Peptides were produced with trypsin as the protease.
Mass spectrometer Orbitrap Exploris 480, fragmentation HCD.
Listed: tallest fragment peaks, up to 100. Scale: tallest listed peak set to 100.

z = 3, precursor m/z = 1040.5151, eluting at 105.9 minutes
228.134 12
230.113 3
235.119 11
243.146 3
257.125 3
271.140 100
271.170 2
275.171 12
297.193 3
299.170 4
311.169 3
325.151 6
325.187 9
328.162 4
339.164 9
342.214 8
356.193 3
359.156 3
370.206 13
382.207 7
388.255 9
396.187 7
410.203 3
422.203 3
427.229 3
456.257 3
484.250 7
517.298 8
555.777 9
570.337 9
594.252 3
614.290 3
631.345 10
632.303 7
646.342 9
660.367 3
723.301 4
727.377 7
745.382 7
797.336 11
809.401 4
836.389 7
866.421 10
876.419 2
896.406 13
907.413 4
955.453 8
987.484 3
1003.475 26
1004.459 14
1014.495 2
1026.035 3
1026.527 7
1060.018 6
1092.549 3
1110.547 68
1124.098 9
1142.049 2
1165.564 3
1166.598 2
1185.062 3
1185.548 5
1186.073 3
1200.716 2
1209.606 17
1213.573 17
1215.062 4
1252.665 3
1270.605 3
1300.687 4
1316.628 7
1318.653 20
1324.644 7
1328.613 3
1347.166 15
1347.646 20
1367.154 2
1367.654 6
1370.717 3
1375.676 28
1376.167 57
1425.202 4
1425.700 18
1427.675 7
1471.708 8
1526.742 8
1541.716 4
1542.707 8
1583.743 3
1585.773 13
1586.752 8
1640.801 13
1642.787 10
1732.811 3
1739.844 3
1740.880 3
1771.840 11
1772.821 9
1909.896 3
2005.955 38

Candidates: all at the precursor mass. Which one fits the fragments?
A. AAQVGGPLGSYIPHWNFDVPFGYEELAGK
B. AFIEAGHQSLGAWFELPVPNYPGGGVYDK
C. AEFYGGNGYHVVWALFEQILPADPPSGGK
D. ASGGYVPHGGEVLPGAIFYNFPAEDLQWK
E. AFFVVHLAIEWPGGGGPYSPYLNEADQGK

The answer is A.

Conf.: 0.99
Ions assigned: 275.171 (y3 +AGK) | 388.255 (y4 +L) | 517.298 (y5 +E) | 646.342 (y6 +E) | 809.401 (y7 +Y) | 866.421 (y8 +G) | 1110.547 (y10 +PF) | 555.777 (y10^2+) | 1209.606 (y11 +V) | 1324.644 (y12 +D) | 1471.708 (y13 +F) | 1585.773 (y14 +N) | 1771.840 (y15 +W) | 2005.955 (y17 +PH) | 1003.475 (y17^2+) | 1060.018 (y18^2+ +I) | 1185.062 (y20^2+ +SY) | 1213.573 (y21^2+ +G) | 1318.653 (y23^2+ +PL) | 1347.166 (y24^2+ +G) | 1375.676 (y25^2+ +G) | 1425.202 (y26^2+ +V) | 271.140 (b3 +AAQ) | 370.206 (b4 +V) | 427.229 (b5 +G) | 484.250 (b6 +G) | 1092.549 (y10-H2O) | 1367.154 (y25-NH3^2+) | 410.203 (b5-NH3) | 243.146 (a3) | 342.214 (a4) | 456.257 (a6) | 228.134 (QV internal) | 235.119 (PH internal) | 299.170 (AQV internal) | 311.169 (VGGP internal) | 325.187 (GGPL internal) | 356.193 (AQVG internal) | 594.252 (PFGYE internal) | 631.345 (PLGSYI internal) | 723.301 (PFGYEE internal) | 797.336 (PHWNFD internal) | 1367.654 (y25-NH3^2+ isotope) | 1376.167 (y25^2+ isotope)